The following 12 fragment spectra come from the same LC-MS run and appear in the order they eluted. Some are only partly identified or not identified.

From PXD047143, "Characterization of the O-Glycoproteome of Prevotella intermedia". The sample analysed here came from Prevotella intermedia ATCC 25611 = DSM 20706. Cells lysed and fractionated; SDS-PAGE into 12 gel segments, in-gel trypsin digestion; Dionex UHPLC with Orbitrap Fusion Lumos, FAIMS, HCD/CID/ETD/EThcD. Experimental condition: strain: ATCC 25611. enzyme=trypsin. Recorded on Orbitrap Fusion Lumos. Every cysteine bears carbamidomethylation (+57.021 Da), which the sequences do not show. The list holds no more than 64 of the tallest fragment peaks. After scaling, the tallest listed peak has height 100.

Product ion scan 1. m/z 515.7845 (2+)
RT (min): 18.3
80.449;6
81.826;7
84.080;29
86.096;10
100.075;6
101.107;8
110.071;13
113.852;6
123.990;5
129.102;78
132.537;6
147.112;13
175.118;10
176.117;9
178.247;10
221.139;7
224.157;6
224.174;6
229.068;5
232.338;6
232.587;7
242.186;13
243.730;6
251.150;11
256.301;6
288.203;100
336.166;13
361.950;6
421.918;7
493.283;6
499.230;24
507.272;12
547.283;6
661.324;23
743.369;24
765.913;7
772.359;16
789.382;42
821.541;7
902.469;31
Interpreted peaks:
84.08	imm. K-NH3
86.10	imm. L/I
101.11	a1
175.12	y1
224.17	b2-H2O
242.19	b2
288.20	y2
507.27	p-NH3 2+
547.28	y5
661.32	y6
743.37	b7
772.36	y7-NH3
789.38	y7
902.47	y8
Ranked matches: {"KLQNGSDIR": 0.99}
Measured neutral mass: 1029.554 Da

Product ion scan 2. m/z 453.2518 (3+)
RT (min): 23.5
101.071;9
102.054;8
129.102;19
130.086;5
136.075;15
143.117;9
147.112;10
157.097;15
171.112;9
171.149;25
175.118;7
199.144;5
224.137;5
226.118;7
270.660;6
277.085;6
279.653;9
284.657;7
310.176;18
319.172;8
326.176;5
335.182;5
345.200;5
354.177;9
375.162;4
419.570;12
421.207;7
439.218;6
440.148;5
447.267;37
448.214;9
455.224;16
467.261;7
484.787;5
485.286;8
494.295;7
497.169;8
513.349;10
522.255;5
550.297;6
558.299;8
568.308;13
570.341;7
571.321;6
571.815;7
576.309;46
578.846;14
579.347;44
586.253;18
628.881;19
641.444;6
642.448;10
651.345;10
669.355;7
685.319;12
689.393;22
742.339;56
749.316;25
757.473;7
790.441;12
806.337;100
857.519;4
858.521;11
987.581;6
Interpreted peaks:
101.07	imm. Q
102.05	imm. E
129.10	y1-H2O
130.09	y1-NH3
147.11	y1
171.11	a2
224.14	y4 2+
279.65	y5-H2O 2+
345.20	y6 2+
354.18	internal PQQ
419.57	y11 3+
447.27	y4
455.22	b4
467.26	internal PQQI
550.30	b5-H2O
558.30	y5-H2O
568.31	b5
571.32	y10-H2O 2+
571.82	y10-NH3 2+
576.31	y5
651.35	b6-H2O
669.36	b6
689.39	y6
790.44	y7
Ranked matches: {"TPQQITLEGSRK": 0.99}
Measured neutral mass: 1356.734 Da
Looks chimeric with: VGYM(ox)EYK (2+), giving b2 157.10, y2 310.18, y3 439.22, y4 586.25, y5 749.32, y6 806.34

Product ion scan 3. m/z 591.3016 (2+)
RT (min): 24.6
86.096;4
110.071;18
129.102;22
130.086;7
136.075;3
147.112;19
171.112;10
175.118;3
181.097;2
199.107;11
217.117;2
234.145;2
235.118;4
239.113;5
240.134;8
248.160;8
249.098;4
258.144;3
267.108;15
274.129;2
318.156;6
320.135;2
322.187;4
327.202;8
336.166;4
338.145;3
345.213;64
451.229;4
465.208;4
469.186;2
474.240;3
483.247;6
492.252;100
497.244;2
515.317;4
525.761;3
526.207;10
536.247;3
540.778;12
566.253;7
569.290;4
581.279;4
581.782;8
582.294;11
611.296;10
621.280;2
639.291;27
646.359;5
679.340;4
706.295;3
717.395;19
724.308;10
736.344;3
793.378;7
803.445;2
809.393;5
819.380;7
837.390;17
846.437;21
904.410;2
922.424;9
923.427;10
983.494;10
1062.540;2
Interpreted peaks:
86.10	imm. L/I
110.07	imm. H
129.10	y1-H2O
130.09	y1-NH3
147.11	y1
171.11	a2
181.10	b2-H2O
199.11	b2
235.12	internal PH
239.11	internal HE-CO
248.16	y2
249.10	internal HE-H2O
267.11	internal HE
318.16	b3-H2O
320.14	internal HEA-H2O
327.20	y3-H2O
336.17	b3
338.15	internal HEA
345.21	y3
465.21	b4
469.19	internal HEAM
483.25	y9-H2O 2+
492.25	y9 2+
515.32	y5
536.25	b5
540.78	y10 2+
582.29	p-H2O 2+
646.36	y6
706.30	b7-H2O
717.40	y7
724.31	b7
809.39	a8
819.38	b8-H2O
837.39	b8
846.44	y8
983.49	y9
1062.54	y10-H2O
Ranked matches: {"TPHEAMGIPTK": 0.99}
Measured neutral mass: 1180.589 Da
Looks chimeric with: EKENIDEFR (2+), giving y1 175.12, b2 258.14, y2 322.19, y3 451.23, y4 566.25, y5 679.34, y6 793.38, y7 922.42

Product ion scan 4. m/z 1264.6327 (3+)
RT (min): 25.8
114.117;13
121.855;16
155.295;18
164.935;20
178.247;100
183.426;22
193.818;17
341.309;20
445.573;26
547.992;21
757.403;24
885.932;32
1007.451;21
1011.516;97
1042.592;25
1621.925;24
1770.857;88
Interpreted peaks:
1011.52	y17 2+
1770.86	b15
Ranked matches: {"WNINCQLLIM(ox)PGSVQLMVFDPCTNQSSVVIRR": 0.45, "WNINCQLLIMPGSVQLM(ox)VFDPCTNQSSVVIRR": 0.10, "none of these": 0.45}
Measured neutral mass: 3790.876 Da

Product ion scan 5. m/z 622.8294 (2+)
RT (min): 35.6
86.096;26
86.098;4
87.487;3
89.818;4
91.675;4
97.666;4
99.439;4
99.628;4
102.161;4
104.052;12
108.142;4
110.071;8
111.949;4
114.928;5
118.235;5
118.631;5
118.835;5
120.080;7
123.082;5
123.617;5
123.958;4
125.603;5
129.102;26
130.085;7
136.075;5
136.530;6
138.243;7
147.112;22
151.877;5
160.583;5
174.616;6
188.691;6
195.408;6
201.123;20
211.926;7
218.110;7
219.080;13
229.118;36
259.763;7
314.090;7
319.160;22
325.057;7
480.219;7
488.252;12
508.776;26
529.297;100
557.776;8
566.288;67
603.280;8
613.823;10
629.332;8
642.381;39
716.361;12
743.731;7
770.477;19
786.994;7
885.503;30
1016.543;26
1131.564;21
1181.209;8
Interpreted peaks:
86.10	imm. L/I
104.05	imm. M
129.10	y1-H2O
130.09	y1-NH3
147.11	y1
201.12	a2
229.12	b2
319.16	y3
488.25	internal MDKL
508.78	y9 2+
529.30	y5
557.78	y10-NH3 2+
566.29	y10 2+
603.28	b5
613.82	p-H2O 2+
642.38	y6
716.36	b6
770.48	y7
885.50	y8
1016.54	y9
1131.56	y10
Ranked matches: {"IDMDKLPIGDK": 0.99}
Measured neutral mass: 1243.644 Da

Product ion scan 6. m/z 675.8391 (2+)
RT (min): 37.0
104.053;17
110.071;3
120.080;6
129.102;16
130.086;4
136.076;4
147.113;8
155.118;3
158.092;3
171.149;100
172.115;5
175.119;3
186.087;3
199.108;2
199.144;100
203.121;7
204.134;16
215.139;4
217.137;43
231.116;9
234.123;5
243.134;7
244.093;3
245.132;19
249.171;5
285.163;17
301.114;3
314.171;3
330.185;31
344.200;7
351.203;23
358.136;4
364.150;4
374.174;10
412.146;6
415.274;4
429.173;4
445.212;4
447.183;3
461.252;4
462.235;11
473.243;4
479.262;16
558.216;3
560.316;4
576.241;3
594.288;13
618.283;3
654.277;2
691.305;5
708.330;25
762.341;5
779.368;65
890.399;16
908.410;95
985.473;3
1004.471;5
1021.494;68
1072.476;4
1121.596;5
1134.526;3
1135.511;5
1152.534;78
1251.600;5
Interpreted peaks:
104.05	imm. M
120.08	imm. F
129.10	y1-H2O
130.09	y1-NH3
147.11	y1
158.09	internal AN-CO
171.15	a2
186.09	internal AN
199.14	b2
203.12	internal VM-CO
204.13	y2
215.14	internal LE-CO
217.14	internal ML-CO
231.12	internal VM
243.13	internal LE
244.09	internal DQ
245.13	internal ML
301.11	internal AND
314.17	internal LEA
330.19	b3
344.20	internal VML
351.20	y3
358.14	internal NDQ
374.17	internal MLE
429.17	internal ANDQ
445.21	internal MLEA
461.25	y4-H2O
462.24	y4-NH3
473.24	internal VMLE
479.26	y4
594.29	y5
691.31	y6-NH3
708.33	y6
762.34	y7-NH3
779.37	y7
890.40	y8-H2O
908.41	y8
1004.47	y9-NH3
1021.49	y9
1134.53	y10-H2O
1135.51	y10-NH3
1152.53	y10
1251.60	y11
Ranked matches: {"VVMLEANDQFGK": 0.99}
Measured neutral mass: 1349.664 Da

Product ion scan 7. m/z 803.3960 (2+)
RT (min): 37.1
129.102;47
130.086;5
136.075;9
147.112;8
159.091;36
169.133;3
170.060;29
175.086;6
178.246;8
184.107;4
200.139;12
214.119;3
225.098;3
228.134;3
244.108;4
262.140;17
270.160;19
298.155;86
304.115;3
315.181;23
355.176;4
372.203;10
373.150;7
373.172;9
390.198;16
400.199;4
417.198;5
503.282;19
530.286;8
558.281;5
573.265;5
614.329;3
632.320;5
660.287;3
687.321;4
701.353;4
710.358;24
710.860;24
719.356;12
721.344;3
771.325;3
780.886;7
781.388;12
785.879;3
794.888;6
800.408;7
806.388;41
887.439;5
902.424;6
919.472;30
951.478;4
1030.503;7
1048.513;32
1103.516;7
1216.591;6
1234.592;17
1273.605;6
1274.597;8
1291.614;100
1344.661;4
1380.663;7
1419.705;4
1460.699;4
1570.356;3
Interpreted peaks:
129.10	y1-H2O
130.09	y1-NH3
147.11	y1
159.09	imm. W
244.11	internal GW
262.14	y2
298.16	b2-NH3
304.12	internal SSE
315.18	b2
355.18	b3-NH3
372.20	b3
373.15	internal GWE
373.17	y3-NH3
390.20	y3
417.20	internal EISS
503.28	y4
530.29	a4
558.28	b4
632.32	y5
687.32	b5
710.36	y12 2+
710.86	y12 2+ isotope
719.36	y6
721.34	b12-H2O 2+
794.89	p-NH3 2+
800.41	b6
806.39	y7
887.44	b7
919.47	y8
1030.50	y9-H2O
1048.51	y9
1103.52	b9
1216.59	b10
1234.59	y10
1273.61	y11-H2O
1274.60	y11-NH3
1291.61	y11
1344.66	b11
1419.71	y12
Ranked matches: {"WKGWEISSEIQDK": 0.99}
Measured neutral mass: 1604.777 Da

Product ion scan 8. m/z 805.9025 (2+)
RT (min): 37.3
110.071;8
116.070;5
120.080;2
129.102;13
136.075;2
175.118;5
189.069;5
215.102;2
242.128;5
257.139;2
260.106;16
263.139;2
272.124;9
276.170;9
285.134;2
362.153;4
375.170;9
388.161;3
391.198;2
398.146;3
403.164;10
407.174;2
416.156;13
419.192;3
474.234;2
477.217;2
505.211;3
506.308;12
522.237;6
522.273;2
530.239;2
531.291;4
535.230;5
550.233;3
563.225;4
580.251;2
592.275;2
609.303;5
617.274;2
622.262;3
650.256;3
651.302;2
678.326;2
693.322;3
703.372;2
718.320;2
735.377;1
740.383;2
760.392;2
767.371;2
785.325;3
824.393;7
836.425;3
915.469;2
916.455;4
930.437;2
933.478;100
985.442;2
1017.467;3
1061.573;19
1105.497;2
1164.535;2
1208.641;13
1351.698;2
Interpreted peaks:
120.08	imm. F
175.12	y1
189.07	b2
260.11	b3
506.31	y4
740.38	y13 2+
1105.50	b10
1351.70	y11
Ranked matches: {"MGAEFKPTNEFALR": 0.90}
Measured neutral mass: 1609.790 Da

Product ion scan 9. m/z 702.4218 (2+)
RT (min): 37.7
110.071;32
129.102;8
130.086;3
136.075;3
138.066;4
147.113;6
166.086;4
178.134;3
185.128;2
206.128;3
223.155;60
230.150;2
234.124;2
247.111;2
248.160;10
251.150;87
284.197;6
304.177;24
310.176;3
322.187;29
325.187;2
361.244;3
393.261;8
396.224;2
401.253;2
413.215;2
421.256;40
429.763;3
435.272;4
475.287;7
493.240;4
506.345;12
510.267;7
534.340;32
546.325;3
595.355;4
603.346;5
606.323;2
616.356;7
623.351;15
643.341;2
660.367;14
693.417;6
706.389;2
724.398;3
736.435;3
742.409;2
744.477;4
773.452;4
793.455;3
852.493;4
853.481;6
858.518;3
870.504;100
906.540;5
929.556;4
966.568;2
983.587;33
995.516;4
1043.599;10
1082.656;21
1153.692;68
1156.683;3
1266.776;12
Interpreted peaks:
110.07	imm. H
129.10	y1-H2O
130.09	y1-NH3
147.11	y1
185.13	internal LA
223.16	a2
230.15	y2-H2O
248.16	y2
251.15	b2
284.20	internal LAV
304.18	b3-H2O
322.19	b3
325.19	internal PLGG
361.24	y3
393.26	a4
396.22	internal PLGGA
401.25	b8 2+
421.26	b4
429.76	b9 2+
475.29	y4
506.35	a5
510.27	internal PLGGAN
534.34	b5
546.33	y5
603.35	y6
643.34	y7-NH3
660.37	y7
693.42	p-H2O 2+
744.48	b7
773.45	y8
852.49	y9-H2O
853.48	y9-NH3
858.52	b9
870.50	y9
929.56	b10
966.57	y10-NH3
983.59	y10
1043.60	b11
1082.66	y11
1153.69	y12
1156.68	b12
1266.78	y13
Ranked matches: {"HLAVLPLGGANITK": 0.99}
Measured neutral mass: 1402.829 Da

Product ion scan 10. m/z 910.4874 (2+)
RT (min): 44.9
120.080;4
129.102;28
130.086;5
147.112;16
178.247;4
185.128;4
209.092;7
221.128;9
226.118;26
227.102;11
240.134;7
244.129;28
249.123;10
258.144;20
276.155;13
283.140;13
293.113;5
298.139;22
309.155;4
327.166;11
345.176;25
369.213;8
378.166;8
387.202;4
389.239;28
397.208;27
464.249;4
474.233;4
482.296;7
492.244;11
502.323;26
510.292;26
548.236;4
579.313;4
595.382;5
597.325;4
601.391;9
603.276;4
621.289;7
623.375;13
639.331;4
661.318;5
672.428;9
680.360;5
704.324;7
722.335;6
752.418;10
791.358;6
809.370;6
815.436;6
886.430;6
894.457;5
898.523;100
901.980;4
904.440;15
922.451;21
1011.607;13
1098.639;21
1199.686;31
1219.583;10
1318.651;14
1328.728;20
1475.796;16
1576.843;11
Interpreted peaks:
120.08	imm. F
129.10	y1-H2O
130.09	y1-NH3
147.11	y1
221.13	internal TF-CO
226.12	b2-H2O
227.10	b2-NH3
244.13	b2
249.12	internal TF
258.14	y2-H2O
276.16	y2
298.14	internal PEA
327.17	b3-H2O
345.18	b3
378.17	internal TFE
389.24	y3
397.21	internal PEAV
464.25	a4
474.23	b4-H2O
492.24	b4
502.32	y4
510.29	internal PEAVI
601.39	y5
603.28	b5-H2O
621.29	b5
623.38	internal PEAVIL
672.43	y6
704.32	b6-H2O
722.34	b6
791.36	b7-H2O
809.37	b7
894.46	a8
898.52	y8
901.98	p-NH3 2+
904.44	b8-H2O
922.45	b8
1011.61	y9
1098.64	y10
1199.69	y11
1219.58	b11
1318.65	b12
1328.73	y12
1475.80	y13
1576.84	y14
Ranked matches: {"DKTFETSIPEAVILEK": 0.99}
Measured neutral mass: 1818.960 Da

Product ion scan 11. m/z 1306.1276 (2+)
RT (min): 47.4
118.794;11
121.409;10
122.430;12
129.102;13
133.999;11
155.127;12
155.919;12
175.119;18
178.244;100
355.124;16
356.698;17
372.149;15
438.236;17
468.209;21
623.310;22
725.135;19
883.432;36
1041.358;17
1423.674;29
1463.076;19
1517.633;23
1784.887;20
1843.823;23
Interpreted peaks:
129.10	y1-H2O
355.12	b4-NH3
372.15	b4
438.24	y3
468.21	b5-NH3
623.31	y5
883.43	y7
1517.63	y13
1843.82	y16
Ranked matches: {"QAGDLLVAINVNGSDTCPYNAYQK": 0.90}
Measured neutral mass: 2610.241 Da

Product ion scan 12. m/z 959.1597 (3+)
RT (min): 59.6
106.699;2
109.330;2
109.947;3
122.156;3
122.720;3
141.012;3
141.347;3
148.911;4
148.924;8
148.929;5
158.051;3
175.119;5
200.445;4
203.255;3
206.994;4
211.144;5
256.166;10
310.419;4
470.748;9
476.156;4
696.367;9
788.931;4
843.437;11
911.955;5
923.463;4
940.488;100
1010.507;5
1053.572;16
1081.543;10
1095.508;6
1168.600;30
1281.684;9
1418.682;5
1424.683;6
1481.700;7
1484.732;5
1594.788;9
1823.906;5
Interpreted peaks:
175.12	y1
211.14	internal IP
256.17	b3
470.75	y8 2+
696.37	y6
843.44	y7
911.96	b19 2+
923.46	y8-NH3
940.49	y8
1010.51	b11
1053.57	y9
1081.54	b12
1168.60	y10
1281.68	y11
1424.68	b15
1481.70	b16
1594.79	b17
Ranked matches: {"AALMSASGIHAAIDDGLLDIPFSVTSFR": 0.90}
Measured neutral mass: 2874.457 Da